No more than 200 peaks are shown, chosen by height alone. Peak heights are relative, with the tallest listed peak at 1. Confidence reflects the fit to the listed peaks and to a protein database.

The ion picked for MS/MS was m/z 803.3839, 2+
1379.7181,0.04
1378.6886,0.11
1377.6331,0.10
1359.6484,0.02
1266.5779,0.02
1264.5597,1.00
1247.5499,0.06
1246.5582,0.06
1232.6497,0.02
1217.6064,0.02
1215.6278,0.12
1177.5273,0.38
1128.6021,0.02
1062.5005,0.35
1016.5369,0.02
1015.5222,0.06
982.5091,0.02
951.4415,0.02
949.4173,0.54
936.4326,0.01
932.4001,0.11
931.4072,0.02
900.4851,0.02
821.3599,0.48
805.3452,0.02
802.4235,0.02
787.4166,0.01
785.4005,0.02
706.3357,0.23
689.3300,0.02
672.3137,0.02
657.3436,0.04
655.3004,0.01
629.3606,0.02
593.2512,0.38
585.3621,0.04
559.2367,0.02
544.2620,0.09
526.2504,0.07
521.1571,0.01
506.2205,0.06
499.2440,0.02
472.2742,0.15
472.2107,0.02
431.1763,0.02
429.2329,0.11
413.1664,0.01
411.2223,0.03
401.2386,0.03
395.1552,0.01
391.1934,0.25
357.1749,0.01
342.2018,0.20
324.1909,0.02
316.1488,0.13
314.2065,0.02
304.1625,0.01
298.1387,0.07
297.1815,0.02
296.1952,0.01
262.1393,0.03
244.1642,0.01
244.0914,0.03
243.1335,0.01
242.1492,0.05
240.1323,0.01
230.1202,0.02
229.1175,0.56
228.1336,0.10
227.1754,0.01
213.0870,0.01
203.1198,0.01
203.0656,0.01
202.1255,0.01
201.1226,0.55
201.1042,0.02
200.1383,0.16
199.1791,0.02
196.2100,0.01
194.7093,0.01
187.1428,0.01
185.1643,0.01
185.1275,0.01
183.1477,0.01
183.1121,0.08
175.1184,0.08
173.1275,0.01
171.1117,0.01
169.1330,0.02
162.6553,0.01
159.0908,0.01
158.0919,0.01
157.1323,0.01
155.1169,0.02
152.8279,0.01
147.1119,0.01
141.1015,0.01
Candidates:
1) DLLSDLQDISDSER | very high
Modifications: none
Molecular formula: C65H108N18O29
Bonds covered: 12 of 13
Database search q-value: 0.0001
Neutral mass: 1604.753 Da
Residues the ladder does not order: D1-L2
Annotated peaks: y1 175.1184, y2 304.1625, y3 391.1934, y4 506.2205, y5 593.2512, y6 706.3357, y7 821.3599, y8 949.4173, y9 1062.5005, y10 1177.5273, y11 1264.5597, y12 1377.6331, y12^2+ 689.3300, b2 229.1175, b3 342.2018, b4 429.2329, b5 544.2620, b6 657.3436, b7 785.4005, y1-17 158.0919, y8-18 931.4072, y8-17 932.4001, y11-18 1246.5582, y12-18 1359.6484, b3-18 324.1909, b4-18 411.2223, b5-18 526.2504, a2 201.1226, a3 314.2065, a4 401.2386, internal LL-28 199.1791, internal SD 203.0656, internal LL 227.1754, internal LQ 242.1492, internal QD 244.0914, internal LSD-18 298.1387, internal LSD 316.1488, internal DLQ 357.1749, internal DISD 431.1763, a2 isotope 202.1255, b2 isotope 230.1202

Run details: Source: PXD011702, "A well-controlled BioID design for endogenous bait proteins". Sample source (organism): Homo sapiens. Experimental condition: strain: HCT116; material: cells; treatment: doxorubicin and biotin; dose: doxorubicin 1 µM; biotin 50 µM; time: 24 h; medium: McCoy's 5A with dialyzed FBS; extract: streptavidin enrichment of biotinylated proteins. Cleavage enzyme: trypsin. Instrument | Q Exactive. Charge deconvolution was applied to those fragments whose charge was readable.